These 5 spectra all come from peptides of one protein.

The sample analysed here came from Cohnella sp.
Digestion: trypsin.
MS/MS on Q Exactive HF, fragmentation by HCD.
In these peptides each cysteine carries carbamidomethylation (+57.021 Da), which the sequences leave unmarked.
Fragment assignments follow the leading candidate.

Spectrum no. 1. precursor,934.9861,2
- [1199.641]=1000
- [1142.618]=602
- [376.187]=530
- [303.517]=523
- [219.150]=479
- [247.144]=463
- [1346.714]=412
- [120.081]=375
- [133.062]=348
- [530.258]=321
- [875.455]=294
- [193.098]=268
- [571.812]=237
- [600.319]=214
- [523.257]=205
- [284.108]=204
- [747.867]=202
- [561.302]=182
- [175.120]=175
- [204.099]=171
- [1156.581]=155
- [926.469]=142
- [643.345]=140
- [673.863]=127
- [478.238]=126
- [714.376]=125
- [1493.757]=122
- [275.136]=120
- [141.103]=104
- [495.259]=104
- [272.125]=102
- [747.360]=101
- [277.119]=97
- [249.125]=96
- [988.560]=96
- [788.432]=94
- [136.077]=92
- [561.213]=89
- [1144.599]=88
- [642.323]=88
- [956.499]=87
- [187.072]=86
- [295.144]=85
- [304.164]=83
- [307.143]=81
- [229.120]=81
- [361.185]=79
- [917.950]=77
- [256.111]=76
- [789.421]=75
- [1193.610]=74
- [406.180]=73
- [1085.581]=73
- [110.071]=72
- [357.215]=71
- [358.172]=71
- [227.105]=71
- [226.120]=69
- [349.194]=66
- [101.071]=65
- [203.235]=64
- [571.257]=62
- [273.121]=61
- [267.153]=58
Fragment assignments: 175.12 y1, 361.19 y3, 561.30 y5, 788.43 y7, 875.46 y8, 988.56 y9, 1142.62 y11, 571.81 y11 2+, 1199.64 y12, 600.32 y12 2+, 1346.71 y13, 673.86 y13 2+, 1493.76 y14, 247.14 b2, 376.19 b3, 523.26 b4, 273.12 y2-NH3, 358.17 b3-H2O, 219.15 a2, 495.26 a4, 926.47 p-NH3 2+, 187.07 int(AD), 229.12 int(VE), 249.13 int(EF-CO), 277.12 int(EF), 295.14 int(FF), 120.08 imm(F)
Rank 1: FVEFFGPGLSNISLADR (99%)

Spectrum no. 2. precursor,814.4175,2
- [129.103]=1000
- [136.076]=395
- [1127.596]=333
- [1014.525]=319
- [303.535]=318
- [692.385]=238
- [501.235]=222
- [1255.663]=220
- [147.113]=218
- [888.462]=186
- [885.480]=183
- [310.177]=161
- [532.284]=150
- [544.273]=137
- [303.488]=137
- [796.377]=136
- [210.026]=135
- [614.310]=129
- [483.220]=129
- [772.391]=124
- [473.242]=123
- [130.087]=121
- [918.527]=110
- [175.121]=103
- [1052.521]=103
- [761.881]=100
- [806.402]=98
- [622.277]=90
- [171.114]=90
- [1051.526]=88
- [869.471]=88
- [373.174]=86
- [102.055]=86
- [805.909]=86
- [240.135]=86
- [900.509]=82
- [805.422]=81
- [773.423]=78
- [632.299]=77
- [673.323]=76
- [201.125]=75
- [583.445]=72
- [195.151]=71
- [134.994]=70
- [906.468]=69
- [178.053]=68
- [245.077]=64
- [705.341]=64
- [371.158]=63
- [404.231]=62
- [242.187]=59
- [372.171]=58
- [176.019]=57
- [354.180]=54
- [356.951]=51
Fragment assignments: 147.11 y1, 310.18 y2, 473.24 y3, 544.27 y4, 673.32 y5, 772.39 y6, 885.48 y7, 1014.53 y8, 1127.60 y9, 1255.66 y10, 692.39 y11 2+, 245.08 b2, 373.17 b3, 501.24 b4, 614.31 b5, 129.10 y1-H2O, 130.09 y1-NH3, 483.22 b4-H2O, 805.42 p-H2O 2+, 805.91 p-NH3 2+, 102.06 imm(E), 136.08 imm(Y)
Rank 1: DEKQIELVEAYYK (99%)

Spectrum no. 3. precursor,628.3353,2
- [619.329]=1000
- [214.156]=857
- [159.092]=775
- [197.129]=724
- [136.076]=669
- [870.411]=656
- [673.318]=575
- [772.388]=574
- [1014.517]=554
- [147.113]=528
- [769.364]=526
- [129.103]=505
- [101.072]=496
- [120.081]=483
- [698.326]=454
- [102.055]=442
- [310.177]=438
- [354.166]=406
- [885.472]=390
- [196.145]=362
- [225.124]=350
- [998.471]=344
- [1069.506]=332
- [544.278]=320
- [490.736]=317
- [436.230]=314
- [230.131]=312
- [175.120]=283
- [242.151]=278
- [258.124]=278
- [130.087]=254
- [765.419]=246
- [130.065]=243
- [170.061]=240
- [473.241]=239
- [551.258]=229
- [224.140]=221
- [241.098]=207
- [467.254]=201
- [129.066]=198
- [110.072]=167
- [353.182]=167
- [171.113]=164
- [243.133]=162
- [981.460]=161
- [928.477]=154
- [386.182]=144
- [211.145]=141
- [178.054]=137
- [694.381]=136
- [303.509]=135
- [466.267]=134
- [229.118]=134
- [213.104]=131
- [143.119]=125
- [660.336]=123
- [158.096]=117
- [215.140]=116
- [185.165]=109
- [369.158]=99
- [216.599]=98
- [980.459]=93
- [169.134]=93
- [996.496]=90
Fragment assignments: 147.11 y1, 310.18 y2, 473.24 y3, 544.28 y4, 673.32 y5, 772.39 y6, 885.47 y7, 1014.52 y8, 242.15 b2, 129.10 y1-H2O, 130.09 y1-NH3, 224.14 b2-H2O, 225.12 b2-NH3, 353.18 b3-H2O, 354.17 b3-NH3, 466.27 b4-H2O, 467.25 b4-NH3, 694.38 b6-H2O, 765.42 b7-H2O, 928.48 b8-H2O, 101.07 a1, 214.16 a2, 619.33 p-H2O 2+, 215.14 int(IE-CO), 229.12 int(VE), 243.13 int(IE), 102.06 imm(E), 136.08 imm(Y)
Rank 1: QIELVEAYYK (99%)
Probable co-eluting peptide: WAQTAFDNFR (2+), giving 175.12 y1, 258.12 b2, 386.18 b3, 436.23 y3, 551.26 y4, 698.33 y5, 769.36 y6, 870.41 y7, 998.47 y8, 1069.51 y9

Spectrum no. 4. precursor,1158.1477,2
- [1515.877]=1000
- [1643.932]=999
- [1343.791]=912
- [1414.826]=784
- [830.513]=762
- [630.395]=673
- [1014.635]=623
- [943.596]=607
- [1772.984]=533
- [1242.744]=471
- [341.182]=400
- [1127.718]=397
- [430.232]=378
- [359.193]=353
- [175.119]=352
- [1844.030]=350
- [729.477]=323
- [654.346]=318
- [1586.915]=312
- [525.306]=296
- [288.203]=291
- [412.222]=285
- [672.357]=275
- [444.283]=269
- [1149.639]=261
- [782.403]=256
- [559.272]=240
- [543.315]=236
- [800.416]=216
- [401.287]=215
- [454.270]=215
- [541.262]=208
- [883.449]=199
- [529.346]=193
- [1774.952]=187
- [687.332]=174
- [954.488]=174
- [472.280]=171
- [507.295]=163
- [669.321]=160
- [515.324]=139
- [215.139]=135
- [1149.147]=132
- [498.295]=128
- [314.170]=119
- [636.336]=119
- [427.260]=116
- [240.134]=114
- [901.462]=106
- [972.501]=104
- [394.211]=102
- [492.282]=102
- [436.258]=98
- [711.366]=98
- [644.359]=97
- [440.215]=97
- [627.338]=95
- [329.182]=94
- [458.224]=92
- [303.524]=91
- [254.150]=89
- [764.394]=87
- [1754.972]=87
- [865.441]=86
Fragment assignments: 175.12 y1, 288.20 y2, 401.29 y3, 529.35 y4, 630.40 y5, 830.51 y7, 943.60 y8, 1014.64 y9, 1127.72 y10, 1242.74 y11, 1343.79 y12, 1414.83 y13, 1515.88 y14, 1586.92 y15, 1643.93 y16, 1772.98 y17, 1844.03 y18, 215.14 b2, 359.19 b4, 472.28 b5, 543.32 b6, 672.36 b7, 800.42 b9, 901.46 b10, 972.50 b11, 1754.97 y17-H2O, 254.15 b3-H2O, 341.18 b4-H2O, 454.27 b5-H2O, 525.31 b6-H2O, 654.35 b7-H2O, 711.37 b8-H2O, 782.40 b9-H2O, 883.45 b10-H2O, 954.49 b11-H2O, 444.28 a5, 644.36 a7, 1149.15 p-H2O 2+, 1149.64 p-NH3 2+, 314.17 int(LAE), 329.18 int(VTQ), 430.23 int(TVTQ)
Rank 1: LTGSLAEGATATDLALTVTQILR (99%)

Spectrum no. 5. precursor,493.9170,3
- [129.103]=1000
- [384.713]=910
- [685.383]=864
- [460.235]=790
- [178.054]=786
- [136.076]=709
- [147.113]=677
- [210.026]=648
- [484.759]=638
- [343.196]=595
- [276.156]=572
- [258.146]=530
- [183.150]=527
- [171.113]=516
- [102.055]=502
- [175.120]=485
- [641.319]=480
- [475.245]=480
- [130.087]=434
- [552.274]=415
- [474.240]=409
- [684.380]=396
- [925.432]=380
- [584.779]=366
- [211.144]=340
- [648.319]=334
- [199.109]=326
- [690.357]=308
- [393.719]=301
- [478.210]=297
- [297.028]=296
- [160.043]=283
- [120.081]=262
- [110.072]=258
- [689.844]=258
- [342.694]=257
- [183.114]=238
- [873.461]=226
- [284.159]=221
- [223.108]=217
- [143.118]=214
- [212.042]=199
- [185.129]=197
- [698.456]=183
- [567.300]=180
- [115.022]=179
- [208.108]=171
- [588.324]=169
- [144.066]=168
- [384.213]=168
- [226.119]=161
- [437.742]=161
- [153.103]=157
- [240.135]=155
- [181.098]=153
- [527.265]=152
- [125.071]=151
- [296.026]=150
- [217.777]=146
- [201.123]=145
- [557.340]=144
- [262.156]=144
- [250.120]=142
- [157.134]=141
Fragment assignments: 147.11 y1, 276.16 y2, 478.21 y4, 648.32 y6, 925.43 y9, 527.27 y10 2+, 584.78 y11 2+, 641.32 y12 2+, 689.84 y13 2+, 460.24 y13 3+, 199.11 b2, 129.10 y1-H2O, 130.09 y1-NH3, 258.15 y2-H2O, 181.10 b2-H2O, 171.11 a2, 102.06 imm(E), 136.08 imm(Y)
Rank 1: TPIDKGGYGLSDEK (99%)

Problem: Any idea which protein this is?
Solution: Aconitate hydratase (acnA, A0ABT6TQS6, Cohnella hashimotonis).

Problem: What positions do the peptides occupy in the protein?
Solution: LTGSLAEGATATDLALTVTQILR (255-277), FVEFFGPGLSNISLADR (285-301), DEKQIELVEAYYK (334-346), QIELVEAYYK (337-346), TPIDKGGYGLSDEK (401-414).

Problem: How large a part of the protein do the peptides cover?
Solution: 67/904 residues (7%).